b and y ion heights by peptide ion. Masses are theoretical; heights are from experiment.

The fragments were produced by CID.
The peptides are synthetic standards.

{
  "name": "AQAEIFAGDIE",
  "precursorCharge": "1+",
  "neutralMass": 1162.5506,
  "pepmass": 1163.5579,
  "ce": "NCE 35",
  "Mz": [504.230, 513.267, 651.298, 660.335, 731.372, 764.383, 788.394, 893.425, 903.421, 964.462, 1016.505],
  "RelativeIntensity": [60, 30, 130, 90, 140, 40, 60, 20, 440, 30, 999],
  "ion": ["y5+", "b5+", "y6+", "b6+", "b7+", "y7+", "b8+", "y8+", "b9+", "y9+", "b10+"]
}

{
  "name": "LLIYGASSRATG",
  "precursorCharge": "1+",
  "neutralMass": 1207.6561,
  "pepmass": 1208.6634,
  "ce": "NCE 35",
  "Mz": [340.259, 404.225, 491.257, 503.323, 560.344, 578.289, 631.381, 649.326, 706.348, 718.413, 805.445, 869.411, 961.547, 982.495, 1032.584, 1095.579, 1133.631],
  "RelativeIntensity": [20, 40, 80, 10, 90, 100, 100, 70, 200, 130, 30, 180, 999, 120, 120, 40, 250],
  "ion": ["b3+", "y4+", "y5+", "b4+", "b5+", "y6+", "b6+", "y7+", "y8+", "b7+", "b8+", "y9+", "b9+", "y10+", "b10+", "y11+", "b11+"]
}

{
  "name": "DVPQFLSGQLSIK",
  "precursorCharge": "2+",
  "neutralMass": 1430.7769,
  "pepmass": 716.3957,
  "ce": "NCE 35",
  "Mz": [347.229, 460.313, 587.282, 588.372, 609.348, 645.393, 700.366, 732.425, 787.398, 845.509, 992.578, 1085.563, 1217.689, 1285.679],
  "RelativeIntensity": [20, 10, 20, 10, 999, 40, 40, 60, 20, 40, 30, 30, 20, 10],
  "ion": ["y3+", "y4+", "b5+", "y5+", "y11++", "y6+", "b6+", "y7+", "b7+", "y8+", "y9+", "b10+", "y11+", "b12+"]
}

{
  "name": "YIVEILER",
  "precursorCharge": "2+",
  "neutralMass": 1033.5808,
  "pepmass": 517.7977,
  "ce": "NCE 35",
  "Mz": [175.119, 277.155, 304.162, 376.223, 379.724, 417.246, 436.266, 505.266, 530.330, 618.350, 659.372, 731.434, 758.441, 860.476, 871.525],
  "RelativeIntensity": [40, 380, 90, 80, 50, 150, 10, 70, 130, 70, 280, 50, 999, 20, 20],
  "ion": ["y1+", "b2+", "y2+", "b3+", "y6++", "y3+", "y7++", "b4+", "y4+", "b5+", "y5+", "b6+", "y6+", "b7+", "y7+"]
}

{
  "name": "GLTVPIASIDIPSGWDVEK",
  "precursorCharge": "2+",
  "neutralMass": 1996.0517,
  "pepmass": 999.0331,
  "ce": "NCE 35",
  "Mz": [371.229, 375.224, 490.251, 581.366, 652.403, 676.330, 733.352, 739.435, 813.922, 820.384, 852.519, 863.457, 917.436, 967.546, 1030.520, 1080.630, 1145.547, 1258.631, 1345.663, 1416.701, 1507.816, 1529.785, 1626.837, 1721.911],
  "RelativeIntensity": [30, 10, 40, 40, 30, 10, 30, 20, 769, 30, 50, 120, 999, 70, 170, 80, 430, 130, 260, 140, 20, 20, 519, 10],
  "ion": ["b4+", "y3+", "y4+", "b6+", "b7+", "y5+", "y6+", "b8+", "y15++", "y7+", "b9+", "y16++", "y8+", "b10+", "y9+", "b11+", "y10+", "y11+", "y12+", "y13+", "b15+", "y14+", "y15+", "b17+"]
}

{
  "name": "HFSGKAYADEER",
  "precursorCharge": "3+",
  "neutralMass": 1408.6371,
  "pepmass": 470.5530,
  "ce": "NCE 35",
  "Mz": [175.119, 186.587, 279.145, 285.135, 304.162, 314.664, 372.167, 391.669, 396.195, 427.188, 429.188, 431.714, 433.204, 489.227, 491.235, 519.746, 548.231, 553.749, 557.283, 563.262, 618.270, 619.268, 628.320, 636.796, 782.332, 853.369],
  "RelativeIntensity": [90, 20, 30, 340, 340, 140, 40, 70, 130, 50, 60, 80, 180, 90, 80, 70, 420, 240, 200, 779, 30, 749, 130, 999, 310, 160],
  "ion": ["y1+", "b3++", "b5++", "b2+", "y2+", "b6++", "b3+", "y6++", "b7++", "y7++", "b4+", "b8++", "y3+", "b9++", "y8++", "y9++", "y4+", "b10++", "b5+", "y10++", "b11++", "y5+", "b6+", "y11++", "y6+", "y7+"]
}

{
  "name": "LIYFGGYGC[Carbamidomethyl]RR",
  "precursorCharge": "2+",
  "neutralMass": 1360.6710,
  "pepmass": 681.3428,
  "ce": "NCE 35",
  "Mz": [227.175, 331.220, 356.171, 384.682, 390.239, 413.193, 486.727, 491.251, 537.307, 548.272, 568.259, 594.329, 624.801, 651.350, 711.336, 768.357, 814.413, 825.378, 972.447, 1135.510, 1187.567],
  "RelativeIntensity": [217, 14, 29, 43, 188, 130, 319, 29, 43, 72, 999, 58, 319, 174, 29, 43, 29, 116, 87, 101, 319],
  "ion": ["b2+", "y2+", "y5++", "y6++", "b3+", "y7++", "y8++", "y3+", "b4+", "y4+", "y9++", "b5+", "y10++", "b6+", "y5+", "y6+", "b7+", "y7+", "y8+", "y9+", "b10+"]
}

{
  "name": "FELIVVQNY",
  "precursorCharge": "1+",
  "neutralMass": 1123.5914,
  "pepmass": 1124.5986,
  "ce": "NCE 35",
  "Mz": [390.202, 424.183, 503.286, 523.251, 602.355, 622.320, 701.423, 735.404, 829.482, 848.488, 943.525, 977.530],
  "RelativeIntensity": [220, 160, 150, 230, 679, 240, 909, 120, 559, 90, 999, 60],
  "ion": ["b3+", "y3+", "b4+", "y4+", "b5+", "y5+", "b6+", "y6+", "b7+", "y7+", "b8+", "y8+"]
}

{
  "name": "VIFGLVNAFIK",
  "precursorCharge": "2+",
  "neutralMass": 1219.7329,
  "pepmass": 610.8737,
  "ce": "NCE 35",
  "Mz": [213.160, 260.197, 360.228, 402.753, 407.265, 417.250, 478.302, 504.797, 530.334, 561.340, 592.345, 629.402, 691.414, 743.445, 804.498, 814.482, 861.519, 961.551, 1008.588, 1074.635],
  "RelativeIntensity": [140, 40, 50, 20, 70, 90, 50, 999, 240, 60, 270, 120, 380, 30, 110, 60, 260, 70, 949, 130],
  "ion": ["b2+", "y2+", "b3+", "y7++", "y3+", "b4+", "y4+", "y9++", "b5+", "y10++", "y5+", "b6+", "y6+", "b7+", "y7+", "b8+", "y8+", "b9+", "y9+", "b10+"]
}